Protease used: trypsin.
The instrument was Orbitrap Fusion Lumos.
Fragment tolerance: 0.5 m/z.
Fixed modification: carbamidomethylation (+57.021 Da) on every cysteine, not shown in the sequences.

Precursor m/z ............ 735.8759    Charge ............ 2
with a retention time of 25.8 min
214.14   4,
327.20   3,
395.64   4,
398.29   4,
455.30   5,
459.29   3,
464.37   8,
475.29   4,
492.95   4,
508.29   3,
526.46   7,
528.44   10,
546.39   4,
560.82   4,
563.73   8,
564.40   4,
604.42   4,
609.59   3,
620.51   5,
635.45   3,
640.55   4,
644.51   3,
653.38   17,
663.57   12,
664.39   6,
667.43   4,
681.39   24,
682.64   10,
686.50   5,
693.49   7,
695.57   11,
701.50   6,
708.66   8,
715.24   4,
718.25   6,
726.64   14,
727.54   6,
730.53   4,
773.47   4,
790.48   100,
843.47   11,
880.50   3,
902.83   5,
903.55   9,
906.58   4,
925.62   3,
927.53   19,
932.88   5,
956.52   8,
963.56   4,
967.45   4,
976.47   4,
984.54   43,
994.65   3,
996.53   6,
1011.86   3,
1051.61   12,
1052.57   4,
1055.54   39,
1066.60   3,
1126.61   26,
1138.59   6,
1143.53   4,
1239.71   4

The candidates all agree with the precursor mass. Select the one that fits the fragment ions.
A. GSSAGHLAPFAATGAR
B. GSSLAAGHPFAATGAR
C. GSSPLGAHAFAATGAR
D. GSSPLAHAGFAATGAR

Answer: B
Matches among the b and y ions: 11 for A, 19 for B, 8 for C and 8 for D.

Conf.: 99%
Interpreted peaks:
mz,ion
790.48,y8
984.54,y10
1055.54,y11
1126.61,y12
681.39,b8
927.53,y9
653.38,a8
726.64,precursor-H2O^2+
528.44,y11^2+
464.37,y9^2+
693.49,y7
996.53,b11
620.51,y13^2+
967.45,y10-NH3
546.39,y6
214.14,b3-H2O
398.29,b5-H2O
492.95,y10^2+
1239.71,y13
773.47,y8-NH3
475.29,y5
327.20,b4-H2O
459.29,a6
925.62,b10